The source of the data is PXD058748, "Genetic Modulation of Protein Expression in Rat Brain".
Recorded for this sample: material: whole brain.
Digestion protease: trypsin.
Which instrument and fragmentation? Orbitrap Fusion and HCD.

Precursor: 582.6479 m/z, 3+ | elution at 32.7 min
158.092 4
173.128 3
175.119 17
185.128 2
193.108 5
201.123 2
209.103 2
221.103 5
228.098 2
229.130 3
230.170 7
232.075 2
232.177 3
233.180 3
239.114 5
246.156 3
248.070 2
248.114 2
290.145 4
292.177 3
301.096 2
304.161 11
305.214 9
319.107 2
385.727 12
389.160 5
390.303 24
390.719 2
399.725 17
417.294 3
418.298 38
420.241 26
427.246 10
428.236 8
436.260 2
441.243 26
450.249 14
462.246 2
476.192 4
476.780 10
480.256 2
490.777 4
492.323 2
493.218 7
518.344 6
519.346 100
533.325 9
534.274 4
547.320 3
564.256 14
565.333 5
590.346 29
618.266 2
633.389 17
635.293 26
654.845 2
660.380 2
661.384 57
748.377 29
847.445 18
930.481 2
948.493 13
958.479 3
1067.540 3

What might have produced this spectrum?
[TMTpro]-DLGAHTVLAASC[Carbamidomethyl]AR (99%)

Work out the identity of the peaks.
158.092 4 y_1-NH3
173.128 3 int(TV-CO)
175.119 17 y_1
185.128 2 int(LA)
193.108 5 ?
201.123 2 int(TV)
209.103 2 int(AH)
221.103 5 int(HT-H2O)
228.098 2 ?
229.130 3 y_2-NH3
230.170 7 ?
232.075 2 int(C[Carbamidomethyl]A)
232.177 3 ?
233.180 3 ?
239.114 5 int(HT)
246.156 3 y_2
248.070 2 int(SC[Carbamidomethyl])
248.114 2 ?
290.145 4 ?
292.177 3 ?
301.096 2 int(ASC[Carbamidomethyl]-H2O)
304.161 11 ?
305.214 9 tag ion
319.107 2 int(ASC[Carbamidomethyl])
385.727 12 ?
389.160 5 y_3-NH3
390.303 24 ?
390.719 2 b_5-H2O++
399.725 17 b_5++
417.294 3 ?
418.298 38 ?
420.241 26 b_1
427.246 10 ?
428.236 8 ?
436.260 2 ?
441.243 26 b_6-H2O++
450.249 14 b_6++
462.246 2 ?
476.192 4 y_4-NH3
476.780 10 ?
480.256 2 ?
490.777 4 b_7-H2O++
492.323 2 ?
493.218 7 y_4
518.344 6 ?
519.346 100 ?
533.325 9 b_2
534.274 4 y_10-H2O++
547.320 3 b_8-H2O++
564.256 14 y_5
565.333 5 ?
590.346 29 b_3
618.266 2 y_6-NH3
633.389 17 a_4
635.293 26 y_6
654.845 2 y_13-H2O++
660.380 2 ?
661.384 57 b_4
748.377 29 y_7
847.445 18 y_8
930.481 2 y_9-H2O
948.493 13 y_9
958.479 3 ?
1067.540 3 y_10-H2O

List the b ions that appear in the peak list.
b1, b2, b3, b4, b5 and b6.

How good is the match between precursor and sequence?
A theoretical m/z of 582.6478 puts the error at +0.2 ppm.

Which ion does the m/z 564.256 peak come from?
Identity of m/z 564.256: y_5 - the last 5 residues (ASCAR), charge 1+.